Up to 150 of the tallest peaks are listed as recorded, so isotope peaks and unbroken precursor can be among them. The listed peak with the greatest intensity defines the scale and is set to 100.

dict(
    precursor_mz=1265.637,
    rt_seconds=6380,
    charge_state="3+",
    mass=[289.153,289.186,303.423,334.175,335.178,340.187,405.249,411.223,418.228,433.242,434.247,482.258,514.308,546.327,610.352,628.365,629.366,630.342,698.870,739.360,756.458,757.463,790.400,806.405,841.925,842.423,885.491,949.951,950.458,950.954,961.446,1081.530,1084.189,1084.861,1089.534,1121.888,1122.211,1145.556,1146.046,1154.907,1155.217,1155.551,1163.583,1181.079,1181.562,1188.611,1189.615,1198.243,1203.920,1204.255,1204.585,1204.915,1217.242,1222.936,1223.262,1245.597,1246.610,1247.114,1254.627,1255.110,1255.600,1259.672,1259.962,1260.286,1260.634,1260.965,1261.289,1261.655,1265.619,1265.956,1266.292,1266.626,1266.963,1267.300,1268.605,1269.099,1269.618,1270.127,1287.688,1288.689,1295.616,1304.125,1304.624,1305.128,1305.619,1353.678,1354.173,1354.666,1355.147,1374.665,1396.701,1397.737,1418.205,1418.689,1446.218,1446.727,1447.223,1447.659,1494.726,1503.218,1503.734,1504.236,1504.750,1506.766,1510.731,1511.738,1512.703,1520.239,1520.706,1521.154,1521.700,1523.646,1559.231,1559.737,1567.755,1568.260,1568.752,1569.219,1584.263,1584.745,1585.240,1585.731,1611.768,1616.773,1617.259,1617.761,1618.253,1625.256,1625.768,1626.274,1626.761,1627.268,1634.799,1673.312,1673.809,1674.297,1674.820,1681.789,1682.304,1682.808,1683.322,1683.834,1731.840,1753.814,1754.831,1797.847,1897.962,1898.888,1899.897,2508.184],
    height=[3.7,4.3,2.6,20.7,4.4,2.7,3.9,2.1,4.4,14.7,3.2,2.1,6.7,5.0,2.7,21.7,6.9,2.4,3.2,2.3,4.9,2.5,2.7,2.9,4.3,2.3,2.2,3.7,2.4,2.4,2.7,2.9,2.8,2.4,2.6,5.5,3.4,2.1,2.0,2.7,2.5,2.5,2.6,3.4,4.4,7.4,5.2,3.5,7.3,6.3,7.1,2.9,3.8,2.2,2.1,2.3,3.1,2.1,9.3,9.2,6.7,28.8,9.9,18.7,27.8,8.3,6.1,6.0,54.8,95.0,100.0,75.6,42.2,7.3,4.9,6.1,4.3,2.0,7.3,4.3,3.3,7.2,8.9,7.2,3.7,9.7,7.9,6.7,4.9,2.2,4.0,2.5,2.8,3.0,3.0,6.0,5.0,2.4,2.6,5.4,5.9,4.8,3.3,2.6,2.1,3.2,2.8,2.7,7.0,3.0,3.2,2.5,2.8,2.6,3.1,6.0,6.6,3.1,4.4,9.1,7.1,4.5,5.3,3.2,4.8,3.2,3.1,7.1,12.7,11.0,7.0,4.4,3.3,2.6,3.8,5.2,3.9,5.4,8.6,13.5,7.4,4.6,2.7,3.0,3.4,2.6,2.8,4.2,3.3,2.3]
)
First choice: SVFVLDENGKVVFAEYVSEATNHPNYEKPIEAAK [almost certain]
Modifications: none
Formula: C172H260N42O55
Calculated mass: 3793.8839 Da
Protein match: Thiol peroxidase (tpx, A0ABM5M002)
Species: Bacillus atrophaeus
Marked peaks: 289.186 y3, 334.175 b3, 335.178 b3 M+1, 340.187 int(PIE), 405.249 a4, 411.223 int(PIEA), 418.228 y4, 433.242 b4, 434.247 b4 M+1, 482.258 int(PIEAA), 546.327 b5, 610.352 y6-H2O, 628.365 y6, 629.366 y6 M+1, 630.342 y11^2, 698.870 y12^2, 756.458 y7, 757.463 y7 M+1, 790.400 b7, 806.405 y14^2, 841.925 y15^2, 842.423 y15^2 M+1, 885.491 y8, 949.951 y17^2, 950.458 y17^2 M+1, 950.954 y17^2 M+2, 961.446 b9, 1089.534 b10, 1145.556 y20^2, 1181.079 y21^2, 1188.611 b11, 1189.615 b11 M+1, 1245.597 y22-H2O^2, 1254.627 y22^2, 1259.672 y11, 1259.962 parent-NH3^3, 1260.286 parent-NH3^3 M+1, 1268.605 b23^2, 1269.099 b23^2 M+1, 1287.688 b12, 1288.689 b12 M+1, 1295.616 y23-NH3^2, 1304.125 y23^2, 1304.624 y23^2 M+1, 1305.128 y23^2 M+2, 1353.678 y24^2, 1354.173 y24^2 M+1, 1354.666 y24^2 M+2, 1396.701 y12, 1446.218 y26^2, 1446.727 y26^2 M+1, 1447.223 y26^2 M+2, 1494.726 y27-NH3^2, 1503.218 y27^2, 1510.731 y13, 1511.738 b27-NH3^2, 1520.239 b27^2, 1559.231 y28-NH3^2, 1559.737 y28-NH3^2 M+1, 1567.755 y28^2, 1568.260 y28^2 M+1, 1568.752 y28^2 M+2, 1584.263 b28^2, 1616.773 y29-NH3^2, 1625.256 y29^2, 1625.768 y29^2 M+1, 1626.274 y29^2 M+2, 1673.312 y30-NH3^2, 1673.809 y30-NH3^2 M+1, 1674.297 y30-NH3^2 M+2, 1681.789 y30^2, 1682.304 y30^2 M+1, 1682.808 y30^2 M+2, 1683.322 y30^2 M+3, 1898.888 y17, 1899.897 y17 M+1, 2508.184 y22

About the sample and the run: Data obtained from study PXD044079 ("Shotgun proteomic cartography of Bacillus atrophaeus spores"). The biological source of the sample is Bacillus atrophaeus ATCC 9372. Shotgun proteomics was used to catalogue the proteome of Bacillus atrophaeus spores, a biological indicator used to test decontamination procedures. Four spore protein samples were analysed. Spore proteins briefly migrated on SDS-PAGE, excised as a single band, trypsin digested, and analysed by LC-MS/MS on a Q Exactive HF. Recorded for this sample: strain: ATCC 9372; material: spores; extract: SDS-PAGE single band, trypsin digest. Digestion protease: trypsin. Spectra were acquired on Q Exactive HF.